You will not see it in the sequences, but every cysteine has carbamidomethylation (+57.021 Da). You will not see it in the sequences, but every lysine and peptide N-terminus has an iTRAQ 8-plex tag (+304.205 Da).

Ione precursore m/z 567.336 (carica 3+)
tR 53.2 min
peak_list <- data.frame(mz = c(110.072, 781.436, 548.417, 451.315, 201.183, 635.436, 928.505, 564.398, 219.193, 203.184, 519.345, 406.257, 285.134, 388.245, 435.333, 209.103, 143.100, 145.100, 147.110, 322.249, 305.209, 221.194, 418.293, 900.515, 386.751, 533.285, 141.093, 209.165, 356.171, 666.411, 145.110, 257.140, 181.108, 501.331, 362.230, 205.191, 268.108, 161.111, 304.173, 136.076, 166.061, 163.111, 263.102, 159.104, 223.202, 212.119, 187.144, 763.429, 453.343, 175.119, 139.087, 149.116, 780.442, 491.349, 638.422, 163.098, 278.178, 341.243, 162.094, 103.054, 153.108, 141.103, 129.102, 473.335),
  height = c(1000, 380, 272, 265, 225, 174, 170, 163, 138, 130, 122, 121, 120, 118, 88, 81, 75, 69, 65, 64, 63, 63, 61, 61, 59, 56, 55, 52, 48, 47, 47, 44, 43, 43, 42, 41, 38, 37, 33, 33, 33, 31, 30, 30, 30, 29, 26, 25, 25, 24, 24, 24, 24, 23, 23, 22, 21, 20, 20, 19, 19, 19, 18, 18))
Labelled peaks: 451.32 y1+, 564.40 y2+, 635.44 y3+, 386.75 y4++, 406.26 b1+, 519.35 b2+, 666.41 b3+, 781.44 b4+, 928.51 b5+, 533.29 b6++, 501.33 b2-H2O+, 763.43 b4-H2O+, 491.35 a2+, 638.42 a3+, 900.52 a5+, 181.11 HA-CO internal, 209.10 HA internal, 257.14 FH-CO internal, 263.10 FD internal, 285.13 FH internal, 356.17 FHA internal, 110.07 immonium H, 305.21 intact tag
Ranked matches: {"TIFDFHAIK": 0.99}
PTMs: only the fixed ones
Calculated mass: 1698.9919 Da
Bonds covered: 8 of 8
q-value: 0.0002
Protein: Phosphoglucomutase-like protein 5 (PGM5, Q15124)
Location: 206-214
Order not shown by the fragments: none

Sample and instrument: The sample analysed here came from Homo sapiens. Conditions of this sample: material: uterosacral ligament connective tissue. Protease: trypsin. Instrument used: Q Exactive.